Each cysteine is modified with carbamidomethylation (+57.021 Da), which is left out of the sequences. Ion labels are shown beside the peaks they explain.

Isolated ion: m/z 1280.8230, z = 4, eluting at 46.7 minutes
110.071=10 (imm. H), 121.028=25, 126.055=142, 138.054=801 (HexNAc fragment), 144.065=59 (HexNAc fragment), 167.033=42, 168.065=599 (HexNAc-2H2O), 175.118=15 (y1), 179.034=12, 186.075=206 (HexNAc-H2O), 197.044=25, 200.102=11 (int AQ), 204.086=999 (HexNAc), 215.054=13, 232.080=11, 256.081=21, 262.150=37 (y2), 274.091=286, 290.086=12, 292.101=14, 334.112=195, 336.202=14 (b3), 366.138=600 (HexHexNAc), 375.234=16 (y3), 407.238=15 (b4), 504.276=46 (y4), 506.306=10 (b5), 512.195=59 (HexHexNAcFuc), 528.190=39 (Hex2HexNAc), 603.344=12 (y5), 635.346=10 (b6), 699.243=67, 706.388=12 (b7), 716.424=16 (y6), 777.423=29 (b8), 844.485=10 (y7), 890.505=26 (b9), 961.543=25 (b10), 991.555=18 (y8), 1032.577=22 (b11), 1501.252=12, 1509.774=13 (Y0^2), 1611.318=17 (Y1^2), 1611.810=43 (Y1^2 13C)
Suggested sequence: VVHAVEAALAAFNAQNNGSYFQLVEISR plus an N-glycan near 2102 Da; its composition is open [90%]
Measured neutral mass: 5119.263 Da

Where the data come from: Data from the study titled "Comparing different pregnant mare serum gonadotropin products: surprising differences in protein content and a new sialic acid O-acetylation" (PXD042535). Derived from Equus caballus. Experimental condition: material: pregnant mare serum gonadotropin product; product: company A. Peptides were generated by digestion with trypsin. Analysis was carried out on Q Exactive.